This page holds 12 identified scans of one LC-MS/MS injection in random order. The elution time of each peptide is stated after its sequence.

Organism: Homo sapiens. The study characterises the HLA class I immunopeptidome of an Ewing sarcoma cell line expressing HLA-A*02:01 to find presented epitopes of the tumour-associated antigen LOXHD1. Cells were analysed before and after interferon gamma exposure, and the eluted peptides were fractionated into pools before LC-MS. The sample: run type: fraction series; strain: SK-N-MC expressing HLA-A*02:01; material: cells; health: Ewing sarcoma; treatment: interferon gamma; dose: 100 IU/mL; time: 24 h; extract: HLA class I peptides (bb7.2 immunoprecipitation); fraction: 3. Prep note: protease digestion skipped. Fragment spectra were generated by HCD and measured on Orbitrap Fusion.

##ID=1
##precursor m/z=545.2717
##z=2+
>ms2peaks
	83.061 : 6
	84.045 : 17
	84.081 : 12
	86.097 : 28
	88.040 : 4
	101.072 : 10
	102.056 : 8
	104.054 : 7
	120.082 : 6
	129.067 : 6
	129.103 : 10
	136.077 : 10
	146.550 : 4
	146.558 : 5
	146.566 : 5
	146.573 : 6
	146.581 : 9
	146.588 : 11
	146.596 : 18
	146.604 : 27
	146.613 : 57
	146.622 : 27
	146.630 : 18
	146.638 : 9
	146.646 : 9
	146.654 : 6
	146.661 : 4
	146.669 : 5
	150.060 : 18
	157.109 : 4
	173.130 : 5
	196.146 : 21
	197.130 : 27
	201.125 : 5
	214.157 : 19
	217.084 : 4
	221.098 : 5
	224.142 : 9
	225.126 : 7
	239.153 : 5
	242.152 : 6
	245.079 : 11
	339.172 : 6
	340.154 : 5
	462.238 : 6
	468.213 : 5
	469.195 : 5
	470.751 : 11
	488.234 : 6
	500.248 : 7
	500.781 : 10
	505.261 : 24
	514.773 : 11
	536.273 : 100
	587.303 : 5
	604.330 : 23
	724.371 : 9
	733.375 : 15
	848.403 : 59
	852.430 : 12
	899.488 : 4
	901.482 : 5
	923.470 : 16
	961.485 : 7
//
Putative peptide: QLDEVRQAM (almost certain, 99%)
Peaks accounted for:
150.060,y1
221.098,y2
505.261,y4
604.330,y5
733.375,y6
848.403,y7
961.485,y8
242.152,b2
470.751,b8++
488.234,y4-NH3
587.303,y5-NH3
224.142,b2-H2O
225.126,b2-NH3
339.172,b3-H2O
340.154,b3-NH3
468.213,b4-H2O
469.195,b4-NH3
724.371,b6-NH3
852.430,b7-NH3
923.470,b8-NH3
462.238,b8-NH3++
101.072,a1
214.157,a2
536.273,p-H2O++
217.084,internal DE-CO
245.079,internal DE
500.248,internal DEVR
84.045,immonium E-H2O
86.097,immonium L/I
88.040,immonium D
102.056,immonium E
104.054,immonium M
Retention time: 41.6 min

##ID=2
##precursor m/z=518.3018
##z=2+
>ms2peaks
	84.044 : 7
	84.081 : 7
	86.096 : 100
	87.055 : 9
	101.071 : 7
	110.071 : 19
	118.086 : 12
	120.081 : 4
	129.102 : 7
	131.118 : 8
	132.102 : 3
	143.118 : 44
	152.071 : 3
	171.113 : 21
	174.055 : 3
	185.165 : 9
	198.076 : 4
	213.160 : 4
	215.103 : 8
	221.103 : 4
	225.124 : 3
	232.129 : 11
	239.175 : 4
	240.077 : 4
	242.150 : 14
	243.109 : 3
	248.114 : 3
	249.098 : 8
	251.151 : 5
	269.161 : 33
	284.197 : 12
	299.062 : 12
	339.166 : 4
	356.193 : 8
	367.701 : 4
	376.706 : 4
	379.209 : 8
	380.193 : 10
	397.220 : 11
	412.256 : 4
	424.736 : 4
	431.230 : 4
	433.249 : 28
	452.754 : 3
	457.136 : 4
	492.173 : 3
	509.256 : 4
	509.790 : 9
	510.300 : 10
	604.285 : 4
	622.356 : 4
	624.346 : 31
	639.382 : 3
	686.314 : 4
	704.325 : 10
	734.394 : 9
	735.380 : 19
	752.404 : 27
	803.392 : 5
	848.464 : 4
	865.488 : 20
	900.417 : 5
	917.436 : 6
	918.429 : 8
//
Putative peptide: GLLQNLQHL (almost certain, 99%)
Peaks accounted for:
132.102,y1
269.161,y2
397.220,y3
510.300,y4
624.346,y5
752.404,y6
376.706,y6++
865.488,y7
433.249,y7++
171.113,b2
284.197,b3
412.256,b4
639.382,b6
452.754,b8++
251.151,y2-H2O
379.209,y3-H2O
380.193,y3-NH3
735.380,y6-NH3
848.464,y7-NH3
424.736,y7-NH3++
622.356,b6-NH3
143.118,a2
509.790,p-NH3++
242.150,internal LQ
243.109,internal QN
356.193,internal LQN
84.044,immonium Q-NH3
86.096,immonium L/I
87.055,immonium N
101.071,immonium Q
110.071,immonium H
Retention time: 78.9 min

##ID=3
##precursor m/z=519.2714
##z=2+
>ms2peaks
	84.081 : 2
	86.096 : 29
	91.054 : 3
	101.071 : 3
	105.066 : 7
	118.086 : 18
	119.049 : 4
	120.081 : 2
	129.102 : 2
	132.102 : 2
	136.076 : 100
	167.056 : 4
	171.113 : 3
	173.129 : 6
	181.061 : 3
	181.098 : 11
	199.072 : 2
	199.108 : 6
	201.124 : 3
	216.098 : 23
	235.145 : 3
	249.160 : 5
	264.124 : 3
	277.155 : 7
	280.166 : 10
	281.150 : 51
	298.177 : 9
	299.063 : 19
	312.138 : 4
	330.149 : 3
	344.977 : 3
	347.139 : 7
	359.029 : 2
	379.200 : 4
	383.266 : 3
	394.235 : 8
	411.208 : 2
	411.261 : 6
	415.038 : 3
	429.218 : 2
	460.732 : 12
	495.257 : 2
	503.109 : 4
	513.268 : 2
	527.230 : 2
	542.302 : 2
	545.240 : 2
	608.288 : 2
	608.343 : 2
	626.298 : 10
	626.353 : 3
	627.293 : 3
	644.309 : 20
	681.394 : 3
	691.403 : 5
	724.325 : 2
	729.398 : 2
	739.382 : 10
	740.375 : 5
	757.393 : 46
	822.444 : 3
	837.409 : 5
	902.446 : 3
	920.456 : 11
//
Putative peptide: SQMPTVIYV (almost certain, 99%)
Peaks accounted for:
118.086,y1
281.150,y2
394.235,y3
691.403,y6
822.444,y7
216.098,b2
347.139,b3
545.240,b5
644.309,b6
757.393,b7
920.456,b8
199.072,b2-NH3
527.230,b5-H2O
626.298,b6-H2O
739.382,b7-H2O
902.446,b8-H2O
729.398,a7
171.113,internal PT-CO
173.129,internal TV-CO
181.098,internal PT-H2O
199.108,internal PT
201.124,internal TV
249.160,internal IY-CO
277.155,internal IY
280.166,internal PTV-H2O
298.177,internal PTV
312.138,internal MPT-H2O
330.149,internal MPT
411.261,internal PTVI
429.218,internal MPTV
86.096,immonium L/I
101.071,immonium Q
136.076,immonium Y
Retention time: 83.9 min

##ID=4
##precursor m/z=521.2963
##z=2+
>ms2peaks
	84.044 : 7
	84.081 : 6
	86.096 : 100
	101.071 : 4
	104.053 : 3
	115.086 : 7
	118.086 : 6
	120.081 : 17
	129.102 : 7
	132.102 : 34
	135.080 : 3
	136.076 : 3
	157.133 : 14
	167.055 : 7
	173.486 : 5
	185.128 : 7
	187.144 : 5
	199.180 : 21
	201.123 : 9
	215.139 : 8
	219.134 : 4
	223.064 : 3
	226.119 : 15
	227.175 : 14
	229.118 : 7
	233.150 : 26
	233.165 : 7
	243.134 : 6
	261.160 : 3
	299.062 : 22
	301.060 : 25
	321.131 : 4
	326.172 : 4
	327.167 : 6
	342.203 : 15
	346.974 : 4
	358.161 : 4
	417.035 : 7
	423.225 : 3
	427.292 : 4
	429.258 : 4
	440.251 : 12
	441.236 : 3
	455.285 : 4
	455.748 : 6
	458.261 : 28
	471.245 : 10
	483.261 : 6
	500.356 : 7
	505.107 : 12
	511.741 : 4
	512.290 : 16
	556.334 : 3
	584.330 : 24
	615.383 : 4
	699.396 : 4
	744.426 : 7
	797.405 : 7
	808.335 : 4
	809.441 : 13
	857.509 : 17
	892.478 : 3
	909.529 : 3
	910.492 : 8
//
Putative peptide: ILDIEPQTL (almost certain, 99%)
Peaks accounted for:
132.102,y1
233.150,y2
458.261,y4
227.175,b2
342.203,b3
455.285,b4
584.330,b5
809.441,b7
910.492,b8
215.139,y2-H2O
440.251,y4-H2O
441.236,y4-NH3
797.405,y7-H2O
892.478,b8-H2O
199.180,a2
427.292,a4
556.334,a5
512.290,p-H2O++
201.123,internal LD-CO
226.119,internal PQ
229.118,internal LD
243.134,internal IE
327.167,internal PQT
358.161,internal DIE
471.245,internal LDIE
84.044,immonium E-H2O
86.096,immonium L/I
101.071,immonium Q
Retention time: 86.5 min

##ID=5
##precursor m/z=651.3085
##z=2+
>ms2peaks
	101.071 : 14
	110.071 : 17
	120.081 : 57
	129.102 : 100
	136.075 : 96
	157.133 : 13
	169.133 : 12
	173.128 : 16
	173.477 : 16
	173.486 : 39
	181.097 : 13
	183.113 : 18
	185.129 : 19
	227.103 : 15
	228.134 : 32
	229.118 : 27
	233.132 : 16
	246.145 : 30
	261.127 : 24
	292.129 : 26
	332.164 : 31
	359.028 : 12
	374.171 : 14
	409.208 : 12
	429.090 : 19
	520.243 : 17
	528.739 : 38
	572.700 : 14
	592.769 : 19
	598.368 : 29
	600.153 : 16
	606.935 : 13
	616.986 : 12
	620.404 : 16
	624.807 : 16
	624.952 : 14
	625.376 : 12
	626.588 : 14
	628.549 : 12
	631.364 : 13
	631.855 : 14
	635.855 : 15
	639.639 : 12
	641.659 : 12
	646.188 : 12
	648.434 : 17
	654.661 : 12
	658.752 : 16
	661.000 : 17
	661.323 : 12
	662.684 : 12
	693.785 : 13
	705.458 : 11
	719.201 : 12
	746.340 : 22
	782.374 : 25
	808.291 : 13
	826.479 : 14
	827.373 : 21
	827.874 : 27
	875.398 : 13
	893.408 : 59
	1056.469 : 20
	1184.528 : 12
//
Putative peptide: M(ox)LASTPEFYQV (almost certain, 99%)
Peaks accounted for:
246.145,y2
409.208,y3
782.374,y6
261.127,b2
332.164,b3
520.243,b5
746.340,b7
893.408,b8
1056.469,b9
1184.528,b10
228.134,y2-H2O
229.118,y2-NH3
875.398,b8-H2O
233.132,a2
374.171,internal PEF
101.071,immonium Q
120.081,immonium F
136.075,immonium Y
Retention time: 78.8 min

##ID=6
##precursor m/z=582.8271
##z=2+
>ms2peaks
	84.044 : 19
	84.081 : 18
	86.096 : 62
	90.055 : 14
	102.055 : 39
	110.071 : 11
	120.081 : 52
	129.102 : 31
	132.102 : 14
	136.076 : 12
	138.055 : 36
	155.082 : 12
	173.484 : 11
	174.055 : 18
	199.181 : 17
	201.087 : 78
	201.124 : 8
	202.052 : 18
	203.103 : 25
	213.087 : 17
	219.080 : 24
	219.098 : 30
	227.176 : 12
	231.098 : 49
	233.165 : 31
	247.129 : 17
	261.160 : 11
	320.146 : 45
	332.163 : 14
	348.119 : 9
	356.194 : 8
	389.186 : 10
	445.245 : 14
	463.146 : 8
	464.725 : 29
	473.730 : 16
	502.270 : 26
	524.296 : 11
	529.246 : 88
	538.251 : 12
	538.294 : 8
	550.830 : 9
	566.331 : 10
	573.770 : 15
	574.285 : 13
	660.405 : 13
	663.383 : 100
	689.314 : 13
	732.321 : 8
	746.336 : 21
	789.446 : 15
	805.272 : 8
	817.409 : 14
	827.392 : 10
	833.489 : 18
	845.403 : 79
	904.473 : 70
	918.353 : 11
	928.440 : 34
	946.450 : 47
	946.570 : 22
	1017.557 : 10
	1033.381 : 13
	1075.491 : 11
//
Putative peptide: AM(ox)LGLPPLSHI (almost certain, 99%)
Peaks accounted for:
132.102,y1
356.194,y3
566.331,y5
663.383,y6
833.489,y8
946.570,y9
219.080,b2
332.163,b3
389.186,b4
502.270,b5
155.082,b2-CH4SO
550.830,p-CH4SO++
86.096,immonium L/I
110.071,immonium H
Probable second peptide in the scan: FLDETLRSLA (2+), giving y1 90.055, b2 261.160, y6 660.405, y7 789.446, y8 904.473, y9 1017.557
Retention time: 77.5 min

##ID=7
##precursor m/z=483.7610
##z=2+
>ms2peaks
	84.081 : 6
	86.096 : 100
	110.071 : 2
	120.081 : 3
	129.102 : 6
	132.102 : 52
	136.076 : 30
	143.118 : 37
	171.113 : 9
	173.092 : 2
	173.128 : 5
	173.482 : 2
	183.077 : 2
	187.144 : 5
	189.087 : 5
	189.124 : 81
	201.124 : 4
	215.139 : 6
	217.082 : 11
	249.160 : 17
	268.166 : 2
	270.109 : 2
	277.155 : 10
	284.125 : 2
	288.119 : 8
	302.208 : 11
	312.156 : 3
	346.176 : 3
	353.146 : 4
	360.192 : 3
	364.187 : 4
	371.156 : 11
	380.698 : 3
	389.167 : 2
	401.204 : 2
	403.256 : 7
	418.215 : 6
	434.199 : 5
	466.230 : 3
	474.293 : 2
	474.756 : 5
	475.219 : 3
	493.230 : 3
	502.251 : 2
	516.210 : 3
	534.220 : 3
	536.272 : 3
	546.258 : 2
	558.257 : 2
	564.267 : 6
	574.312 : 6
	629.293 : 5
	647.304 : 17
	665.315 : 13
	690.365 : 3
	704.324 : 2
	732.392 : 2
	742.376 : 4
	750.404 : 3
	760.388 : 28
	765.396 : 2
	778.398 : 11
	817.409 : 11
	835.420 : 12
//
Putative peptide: YLSEATIGL (almost certain, 99%)
Peaks accounted for:
132.102,y1
189.124,y2
302.208,y3
403.256,y4
474.293,y5
690.365,y7
277.155,b2
364.187,b3
493.230,b4
564.267,b5
665.315,b6
778.398,b7
835.420,b8
171.113,y2-H2O
346.176,b3-H2O
475.219,b4-H2O
546.258,b5-H2O
647.304,b6-H2O
760.388,b7-H2O
817.409,b8-H2O
249.160,a2
536.272,a5
750.404,a7
474.756,p-H2O++
173.092,internal AT
173.128,internal LS-CO
187.144,internal TI-CO
189.087,internal SE-CO
201.124,internal LS
215.139,internal TI
217.082,internal SE
270.109,internal SEA-H2O
288.119,internal SEA
389.167,internal SEAT
401.204,internal LSEA
86.096,immonium L/I
136.076,immonium Y
Retention time: 81.0 min

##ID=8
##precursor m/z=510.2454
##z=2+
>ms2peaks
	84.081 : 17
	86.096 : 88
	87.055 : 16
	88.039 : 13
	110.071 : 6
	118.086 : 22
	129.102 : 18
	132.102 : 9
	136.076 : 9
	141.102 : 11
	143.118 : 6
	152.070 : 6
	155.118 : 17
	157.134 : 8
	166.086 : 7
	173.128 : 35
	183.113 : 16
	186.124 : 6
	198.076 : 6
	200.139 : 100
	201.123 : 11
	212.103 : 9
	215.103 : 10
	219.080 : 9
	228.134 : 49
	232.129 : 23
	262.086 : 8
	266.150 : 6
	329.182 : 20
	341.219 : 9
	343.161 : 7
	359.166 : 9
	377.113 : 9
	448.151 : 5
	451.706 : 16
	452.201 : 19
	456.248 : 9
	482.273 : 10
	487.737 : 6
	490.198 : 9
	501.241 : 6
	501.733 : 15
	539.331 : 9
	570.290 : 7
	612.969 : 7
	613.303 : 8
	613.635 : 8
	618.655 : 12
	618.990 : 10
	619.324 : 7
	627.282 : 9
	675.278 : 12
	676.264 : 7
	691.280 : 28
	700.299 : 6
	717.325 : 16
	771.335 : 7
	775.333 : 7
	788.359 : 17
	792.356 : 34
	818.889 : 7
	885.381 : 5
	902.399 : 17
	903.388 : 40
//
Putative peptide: NILDNM(ox)ANV (almost certain, 99%)
Peaks accounted for:
118.086,y1
232.129,y2
792.356,y7
228.134,b2
341.219,b3
456.248,b4
570.290,b5
717.325,b6
788.359,b7
902.399,b8
215.103,y2-NH3
775.333,y7-NH3
700.299,b6-NH3
771.335,b7-NH3
885.381,b8-NH3
87.055,a1
200.139,a2
501.241,p-H2O++
501.733,p-NH3++
219.080,internal M(ox)A
262.086,internal NM(ox)
343.161,internal LDN
377.113,internal DNM(ox)
448.151,internal DNM(ox)A
490.198,internal LDNM(ox)
86.096,immonium L/I
88.039,immonium D
Retention time: 60.1 min

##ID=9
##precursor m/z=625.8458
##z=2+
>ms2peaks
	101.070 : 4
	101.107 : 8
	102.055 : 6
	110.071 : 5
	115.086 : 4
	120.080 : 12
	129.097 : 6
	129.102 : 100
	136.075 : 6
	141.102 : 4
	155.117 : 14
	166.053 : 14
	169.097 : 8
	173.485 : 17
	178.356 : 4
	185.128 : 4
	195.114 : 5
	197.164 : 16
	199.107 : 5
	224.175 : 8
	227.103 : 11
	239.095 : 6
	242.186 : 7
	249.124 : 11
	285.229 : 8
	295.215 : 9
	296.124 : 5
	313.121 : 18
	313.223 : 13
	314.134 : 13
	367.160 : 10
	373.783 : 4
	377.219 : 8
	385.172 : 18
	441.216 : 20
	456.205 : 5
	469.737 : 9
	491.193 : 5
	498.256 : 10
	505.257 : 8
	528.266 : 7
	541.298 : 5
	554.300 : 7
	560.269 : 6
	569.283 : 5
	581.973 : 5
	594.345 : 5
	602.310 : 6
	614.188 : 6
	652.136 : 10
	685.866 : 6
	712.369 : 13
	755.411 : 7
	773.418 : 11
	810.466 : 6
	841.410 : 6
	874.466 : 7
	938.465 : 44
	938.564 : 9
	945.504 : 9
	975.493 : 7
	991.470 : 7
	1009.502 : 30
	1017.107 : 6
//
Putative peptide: KIAPESAIKFM(ox) (almost certain, 99%)
Peaks accounted for:
166.053,y1
313.121,y2
441.216,y3
554.300,y4
712.369,y6
841.410,y7
938.465,y8
469.737,y8++
1009.502,y9
505.257,y9++
242.186,b2
313.223,b3
810.466,b8
938.564,b9
249.124,y2-CH4SO
377.219,y3-CH4SO
874.466,y8-CH4SO
945.504,y9-CH4SO
224.175,b2-H2O
295.215,b3-H2O
101.107,a1
285.229,a3
296.124,internal PES-H2O
314.134,internal PES
385.172,internal APES
498.256,internal PESAI
102.055,immonium E
120.080,immonium F
Retention time: 47.6 min

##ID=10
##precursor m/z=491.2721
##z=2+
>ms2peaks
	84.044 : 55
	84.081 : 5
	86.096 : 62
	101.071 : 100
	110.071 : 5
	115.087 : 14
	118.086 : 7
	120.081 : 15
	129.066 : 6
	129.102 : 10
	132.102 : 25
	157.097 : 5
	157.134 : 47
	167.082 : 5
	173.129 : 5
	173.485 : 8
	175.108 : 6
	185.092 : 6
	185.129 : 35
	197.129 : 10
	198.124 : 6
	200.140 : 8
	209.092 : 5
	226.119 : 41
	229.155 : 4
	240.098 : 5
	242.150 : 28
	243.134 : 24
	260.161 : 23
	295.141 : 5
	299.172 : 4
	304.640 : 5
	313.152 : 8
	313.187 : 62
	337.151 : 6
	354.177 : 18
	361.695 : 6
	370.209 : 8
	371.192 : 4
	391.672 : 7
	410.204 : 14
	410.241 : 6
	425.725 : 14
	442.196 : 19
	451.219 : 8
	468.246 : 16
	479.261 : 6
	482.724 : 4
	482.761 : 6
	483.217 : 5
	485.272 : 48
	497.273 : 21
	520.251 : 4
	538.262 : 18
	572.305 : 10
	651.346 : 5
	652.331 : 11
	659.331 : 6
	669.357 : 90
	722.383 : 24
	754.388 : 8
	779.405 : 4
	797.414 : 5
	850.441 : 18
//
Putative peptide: ALQPSPQQL (almost certain, 99%)
Peaks accounted for:
132.102,y1
260.161,y2
485.272,y4
572.305,y5
669.357,y6
797.414,y7
185.129,b2
313.187,b3
410.241,b4
497.273,b5
722.383,b7
850.441,b8
242.150,y2-H2O
243.134,y2-NH3
370.209,y3-H2O
371.192,y3-NH3
468.246,y4-NH3
651.346,y6-H2O
652.331,y6-NH3
779.405,y7-H2O
479.261,b5-H2O
157.134,a2
482.761,p-NH3++
157.097,internal PS-CO
167.082,internal PS-H2O
185.092,internal PS
198.124,internal QP-CO
226.119,internal QP
295.141,internal QPS-H2O
313.152,internal QPS
354.177,internal PQQ
410.204,internal QPSP
538.262,internal PSPQQ
84.044,immonium Q-NH3
86.096,immonium L/I
101.071,immonium Q
Retention time: 53.6 min

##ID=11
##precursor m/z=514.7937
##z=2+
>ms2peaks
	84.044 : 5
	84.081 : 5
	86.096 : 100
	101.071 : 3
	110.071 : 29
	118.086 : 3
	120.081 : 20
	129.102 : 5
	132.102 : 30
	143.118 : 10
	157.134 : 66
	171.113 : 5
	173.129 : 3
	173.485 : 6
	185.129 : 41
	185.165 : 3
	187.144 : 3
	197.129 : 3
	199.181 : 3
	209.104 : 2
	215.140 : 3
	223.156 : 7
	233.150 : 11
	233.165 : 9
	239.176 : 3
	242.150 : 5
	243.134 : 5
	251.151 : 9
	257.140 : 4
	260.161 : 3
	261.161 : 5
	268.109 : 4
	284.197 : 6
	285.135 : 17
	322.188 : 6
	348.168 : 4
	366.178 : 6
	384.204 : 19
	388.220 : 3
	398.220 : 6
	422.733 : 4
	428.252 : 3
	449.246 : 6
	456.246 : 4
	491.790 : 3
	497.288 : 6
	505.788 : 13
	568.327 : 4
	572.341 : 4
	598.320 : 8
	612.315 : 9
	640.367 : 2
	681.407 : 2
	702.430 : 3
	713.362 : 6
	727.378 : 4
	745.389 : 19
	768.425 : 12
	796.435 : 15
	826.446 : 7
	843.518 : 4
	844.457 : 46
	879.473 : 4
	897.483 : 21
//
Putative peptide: ALVFHLDTL (almost certain, 99%)
Peaks accounted for:
132.102,y1
233.150,y2
598.320,y5
745.389,y6
844.457,y7
422.733,y7++
185.129,b2
284.197,b3
568.327,b5
681.407,b6
796.435,b7
897.483,b8
449.246,b8++
215.140,y2-H2O
727.378,y6-H2O
826.446,y7-H2O
879.473,b8-H2O
157.134,a2
505.788,p-H2O++
223.156,internal HL-CO
251.151,internal HL
257.140,internal FH-CO
285.135,internal FH
366.178,internal HLD
384.204,internal VFH
398.220,internal FHL
497.288,internal LVFH
86.096,immonium L/I
110.071,immonium H
120.081,immonium F
Retention time: 85.1 min

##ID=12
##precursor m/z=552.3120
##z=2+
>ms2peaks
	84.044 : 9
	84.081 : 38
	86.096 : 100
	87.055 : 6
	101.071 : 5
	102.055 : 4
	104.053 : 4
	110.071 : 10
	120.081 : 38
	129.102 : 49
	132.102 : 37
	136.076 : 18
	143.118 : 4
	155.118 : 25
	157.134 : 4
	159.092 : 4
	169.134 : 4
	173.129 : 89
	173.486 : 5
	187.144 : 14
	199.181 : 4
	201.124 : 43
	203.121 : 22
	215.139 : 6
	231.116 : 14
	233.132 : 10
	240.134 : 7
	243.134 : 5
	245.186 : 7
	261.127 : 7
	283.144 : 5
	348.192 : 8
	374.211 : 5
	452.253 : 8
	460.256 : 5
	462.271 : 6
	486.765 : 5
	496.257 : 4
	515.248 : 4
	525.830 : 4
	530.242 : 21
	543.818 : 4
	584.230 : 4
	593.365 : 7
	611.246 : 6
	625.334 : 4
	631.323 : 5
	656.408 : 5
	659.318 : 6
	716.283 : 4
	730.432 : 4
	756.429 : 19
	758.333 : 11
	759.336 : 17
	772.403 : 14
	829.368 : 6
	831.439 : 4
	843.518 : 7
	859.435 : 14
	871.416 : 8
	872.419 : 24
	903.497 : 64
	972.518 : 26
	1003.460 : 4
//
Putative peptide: SLFYKGYLI (almost certain, 99%)
Peaks accounted for:
132.102,y1
245.186,y2
593.365,y5
756.429,y6
903.497,y7
452.253,y7++
201.124,b2
348.192,b3
859.435,b7
972.518,b8
486.765,b8++
173.129,a2
831.439,a7
462.271,internal KGYL
496.257,internal FYKG
84.081,immonium K-NH3
86.096,immonium L/I
120.081,immonium F
136.076,immonium Y
Retention time: 83.1 min